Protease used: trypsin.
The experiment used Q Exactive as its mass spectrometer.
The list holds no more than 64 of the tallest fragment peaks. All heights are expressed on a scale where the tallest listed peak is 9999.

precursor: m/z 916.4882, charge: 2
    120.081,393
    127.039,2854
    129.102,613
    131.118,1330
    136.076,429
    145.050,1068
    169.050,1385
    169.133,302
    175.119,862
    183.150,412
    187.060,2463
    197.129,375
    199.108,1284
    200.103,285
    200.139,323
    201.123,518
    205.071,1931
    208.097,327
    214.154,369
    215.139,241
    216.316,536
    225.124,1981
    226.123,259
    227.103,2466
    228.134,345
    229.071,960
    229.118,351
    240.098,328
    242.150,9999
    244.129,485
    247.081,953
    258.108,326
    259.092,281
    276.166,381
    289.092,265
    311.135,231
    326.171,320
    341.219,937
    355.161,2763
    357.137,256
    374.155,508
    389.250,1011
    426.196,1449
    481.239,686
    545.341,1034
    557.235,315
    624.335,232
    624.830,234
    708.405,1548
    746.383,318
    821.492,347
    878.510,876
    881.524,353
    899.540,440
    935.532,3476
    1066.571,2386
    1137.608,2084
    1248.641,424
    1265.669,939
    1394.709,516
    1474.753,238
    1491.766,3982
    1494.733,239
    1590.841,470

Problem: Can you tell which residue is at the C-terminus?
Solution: Arginine, i.e. R.

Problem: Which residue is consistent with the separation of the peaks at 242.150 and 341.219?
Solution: The distance between the peaks is 99.069, which fits the residue mass of valine (V), 99.068.

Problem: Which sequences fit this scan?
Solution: IQVPEQAMGGIYGVLTR
Confidence in the match: 99%

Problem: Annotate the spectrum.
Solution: 136.076 (imm Y); 169.133 (internal-VP-CO); 175.119 (y1); 197.129 (internal-VP); 199.108 (internal-PE-CO); 200.103 (internal-QA); 200.139 (internal-QV-CO); 214.154 (a2); 215.139 (internal-LT); 225.124 (b2-NH3); 227.103 (internal-PE); 228.134 (internal-QV); 240.098 (internal-EQ-H2O); 242.150 (b2); 258.108 (internal-EQ); 276.166 (y2); 326.171 (internal-VPE); 341.219 (b3); 355.161 (internal-PEQ); 389.250 (y3); 426.196 (internal-PEQA); 545.341 (y5); 624.335 (y12-H2O++); 624.830 (y12-NH3++); 708.405 (y6); 746.383 (y14++); 821.492 (y7); 878.510 (y8); 935.532 (y9); 1066.571 (y10); 1137.608 (y11); 1248.641 (y12-NH3); 1265.669 (y12); 1394.709 (y13); 1491.766 (y14); 1590.841 (y15)

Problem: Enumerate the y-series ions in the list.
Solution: y1, y2, y3, y5, y6, y7, y8, y9, y10, y11, y12, y13, y14 and y15.

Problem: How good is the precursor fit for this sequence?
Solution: Error in ppm: -2.4 (calculated m/z 916.4904).

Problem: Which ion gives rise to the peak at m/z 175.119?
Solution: Peak at m/z 175.119, assigned y1: the last residue (R), charge 1+.

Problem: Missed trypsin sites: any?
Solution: Count: 0.